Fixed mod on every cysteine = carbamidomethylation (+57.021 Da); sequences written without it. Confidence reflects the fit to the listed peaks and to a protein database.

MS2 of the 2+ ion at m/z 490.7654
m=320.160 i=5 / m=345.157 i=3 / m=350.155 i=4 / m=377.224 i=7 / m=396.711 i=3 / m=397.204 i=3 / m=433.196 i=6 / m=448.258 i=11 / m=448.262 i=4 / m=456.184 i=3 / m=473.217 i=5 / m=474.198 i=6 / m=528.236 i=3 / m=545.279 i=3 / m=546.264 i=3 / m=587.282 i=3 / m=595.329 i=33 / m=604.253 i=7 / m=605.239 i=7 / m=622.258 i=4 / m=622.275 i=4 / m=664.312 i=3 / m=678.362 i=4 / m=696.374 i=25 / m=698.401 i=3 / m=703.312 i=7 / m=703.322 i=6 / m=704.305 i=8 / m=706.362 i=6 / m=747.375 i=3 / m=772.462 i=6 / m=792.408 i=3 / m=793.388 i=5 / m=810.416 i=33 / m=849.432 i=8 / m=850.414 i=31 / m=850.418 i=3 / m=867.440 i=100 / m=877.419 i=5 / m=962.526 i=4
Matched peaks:
377.224	y(3) +MVK
448.258	y(4) +A
595.329	y(5) +F
696.374	y(6) +T
810.416	y(7) +N
867.440	y(8) +G
678.362	y(6)-H2O
792.408	y(7)-H2O
793.388	y(7)-NH3
396.711	y(7)-H2O^2
849.432	y(8)-H2O
850.414	y(8)-NH3
587.282	b(6)-NH3
320.160	TFA internal
350.155	FAM internal
Candidate: LGNTFAMVK (0.99)
Modified residues: none; Formula: C44H73N11O12S; Intensity explained: 71%; Stretches of unproven order: M7-K9

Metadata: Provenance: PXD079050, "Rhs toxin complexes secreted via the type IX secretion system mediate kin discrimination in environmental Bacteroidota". Derived from Chryseobacterium nematophagum. Proteins were digested with trypsin. The peptides were measured on timsTOF HT.